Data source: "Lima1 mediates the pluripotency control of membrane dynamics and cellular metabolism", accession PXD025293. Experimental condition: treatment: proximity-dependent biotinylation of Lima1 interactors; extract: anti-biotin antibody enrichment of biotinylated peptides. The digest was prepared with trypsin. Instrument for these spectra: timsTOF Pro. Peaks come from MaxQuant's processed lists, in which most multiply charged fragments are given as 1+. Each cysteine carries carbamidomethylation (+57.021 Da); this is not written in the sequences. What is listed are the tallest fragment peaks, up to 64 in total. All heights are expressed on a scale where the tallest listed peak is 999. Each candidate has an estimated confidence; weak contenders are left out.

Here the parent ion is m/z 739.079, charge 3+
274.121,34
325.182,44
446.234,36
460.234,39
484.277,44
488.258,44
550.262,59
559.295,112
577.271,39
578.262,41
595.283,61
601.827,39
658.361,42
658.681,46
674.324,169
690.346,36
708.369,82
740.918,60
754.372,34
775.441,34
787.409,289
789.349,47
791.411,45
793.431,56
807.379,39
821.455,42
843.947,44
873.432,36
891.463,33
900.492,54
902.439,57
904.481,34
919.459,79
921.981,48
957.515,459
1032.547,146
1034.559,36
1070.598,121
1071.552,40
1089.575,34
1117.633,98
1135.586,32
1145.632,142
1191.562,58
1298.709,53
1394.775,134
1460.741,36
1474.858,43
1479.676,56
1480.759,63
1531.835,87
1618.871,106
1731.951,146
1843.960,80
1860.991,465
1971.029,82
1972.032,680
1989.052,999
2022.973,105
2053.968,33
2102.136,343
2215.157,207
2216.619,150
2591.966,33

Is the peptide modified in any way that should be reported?
None to report.

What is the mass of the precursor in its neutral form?
2214.215 Da, obtained as 3 × (m/z − 1.00728).

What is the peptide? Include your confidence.
LLQELSHPNIIGLLDAFGHK
Assignment confidence: 0.99
Alternative assignments: none found

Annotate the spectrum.
1989.052 -> y18; 1972.032 -> y18-NH3; 1860.991 -> y17; 957.515 -> y9; 2102.136 -> y19; 787.409 -> y7; 674.324 -> y6; 1032.547 -> b9; 1731.951 -> y16; 1145.632 -> b10; 1394.775 -> y13; 1070.598 -> y10; 559.295 -> y5; 1618.871 -> y15; 1117.633 -> a10; 1531.835 -> y14; 1971.029 -> y18-H2O; 1843.960 -> y17-NH3; 900.492 -> y8; 1298.709 -> b12-NH3; 488.258 -> y4; 484.277 -> b4; 821.455 -> b7